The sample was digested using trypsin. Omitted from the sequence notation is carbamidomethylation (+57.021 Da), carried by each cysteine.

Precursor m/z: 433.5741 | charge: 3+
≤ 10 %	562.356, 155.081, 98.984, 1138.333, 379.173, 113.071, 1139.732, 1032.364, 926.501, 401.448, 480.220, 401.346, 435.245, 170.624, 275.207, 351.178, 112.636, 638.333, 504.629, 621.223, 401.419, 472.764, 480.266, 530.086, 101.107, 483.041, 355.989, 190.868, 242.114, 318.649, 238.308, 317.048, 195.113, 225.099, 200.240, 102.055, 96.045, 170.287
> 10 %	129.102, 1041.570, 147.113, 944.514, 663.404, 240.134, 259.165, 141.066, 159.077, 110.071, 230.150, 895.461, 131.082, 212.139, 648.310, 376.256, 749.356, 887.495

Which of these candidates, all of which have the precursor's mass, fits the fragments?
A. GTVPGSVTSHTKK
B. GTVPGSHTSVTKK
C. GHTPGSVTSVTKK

Which one? B, GTVPGSHTSVTKK.

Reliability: very strong
Annotation: 147.113 y1 | 275.207 y2 | 376.256 y3 | 562.356 y5 | 663.404 y6 | 887.495 y8 | 944.514 y9 | 472.764 y9(2+) | 1041.570 y10 | 159.077 b2 | 129.102 y1-18 | 435.245 y8-18(2+) | 926.501 y9-18 | 141.066 b2-18 | 240.134 b3-18 | 131.082 a2 | 230.150 a3 | 155.081 internal-PG | 225.099 internal-SH | 242.114 internal-PGS | 379.173 internal-PGSH | 480.220 internal-PGSHT | 101.107 imm. K | 110.071 imm. H